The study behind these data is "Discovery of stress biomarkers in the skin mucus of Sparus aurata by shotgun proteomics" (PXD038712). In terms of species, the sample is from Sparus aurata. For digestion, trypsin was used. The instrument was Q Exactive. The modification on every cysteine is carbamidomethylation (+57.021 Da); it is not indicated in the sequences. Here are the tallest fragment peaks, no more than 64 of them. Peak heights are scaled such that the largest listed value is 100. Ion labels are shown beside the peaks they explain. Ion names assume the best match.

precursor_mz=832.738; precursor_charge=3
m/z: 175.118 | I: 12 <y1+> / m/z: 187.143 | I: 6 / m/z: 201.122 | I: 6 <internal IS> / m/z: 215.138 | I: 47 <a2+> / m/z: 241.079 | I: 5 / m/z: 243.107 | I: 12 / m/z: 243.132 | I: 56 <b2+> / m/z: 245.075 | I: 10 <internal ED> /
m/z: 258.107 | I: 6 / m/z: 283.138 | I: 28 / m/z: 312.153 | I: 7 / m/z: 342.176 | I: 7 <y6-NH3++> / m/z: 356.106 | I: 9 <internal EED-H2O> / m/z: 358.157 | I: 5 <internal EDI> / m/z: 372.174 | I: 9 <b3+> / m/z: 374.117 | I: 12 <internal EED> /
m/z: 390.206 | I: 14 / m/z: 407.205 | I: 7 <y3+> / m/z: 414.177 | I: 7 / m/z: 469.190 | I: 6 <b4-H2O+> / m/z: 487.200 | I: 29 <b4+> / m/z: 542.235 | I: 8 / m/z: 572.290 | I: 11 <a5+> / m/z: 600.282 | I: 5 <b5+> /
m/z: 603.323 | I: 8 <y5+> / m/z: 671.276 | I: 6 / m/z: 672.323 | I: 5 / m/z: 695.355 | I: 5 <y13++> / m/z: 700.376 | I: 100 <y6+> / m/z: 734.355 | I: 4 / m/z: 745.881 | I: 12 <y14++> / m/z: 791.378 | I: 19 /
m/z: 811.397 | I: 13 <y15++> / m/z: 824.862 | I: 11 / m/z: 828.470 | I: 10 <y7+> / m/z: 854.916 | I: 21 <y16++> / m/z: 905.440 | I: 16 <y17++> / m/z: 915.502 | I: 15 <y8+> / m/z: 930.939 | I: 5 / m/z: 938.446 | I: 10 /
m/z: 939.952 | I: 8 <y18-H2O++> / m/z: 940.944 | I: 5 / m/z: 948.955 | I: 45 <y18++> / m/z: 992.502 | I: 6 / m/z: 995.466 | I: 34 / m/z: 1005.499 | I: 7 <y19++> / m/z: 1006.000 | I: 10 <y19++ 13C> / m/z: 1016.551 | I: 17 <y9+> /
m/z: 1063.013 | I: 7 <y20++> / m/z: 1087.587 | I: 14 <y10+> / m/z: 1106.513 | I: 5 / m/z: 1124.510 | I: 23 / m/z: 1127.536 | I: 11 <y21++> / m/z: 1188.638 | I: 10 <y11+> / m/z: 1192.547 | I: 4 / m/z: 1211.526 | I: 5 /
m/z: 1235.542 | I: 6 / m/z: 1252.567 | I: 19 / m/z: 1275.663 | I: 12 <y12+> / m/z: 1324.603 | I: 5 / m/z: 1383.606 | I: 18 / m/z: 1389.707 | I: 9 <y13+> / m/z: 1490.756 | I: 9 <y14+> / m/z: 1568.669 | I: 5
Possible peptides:
* LEEDISTSMTNSTATSKPPVTMR 99%
Modified residues: none
Cleavages seen: 19 of 22
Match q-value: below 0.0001
Protein: Poly(rC) binding protein 2 (LOC115584729, A0A671WDK8)
Organism: Sparus aurata
Neutral mass: 2495.192 Da
Residues whose order the peaks leave open: L1-E2, P19-V20, T21-M22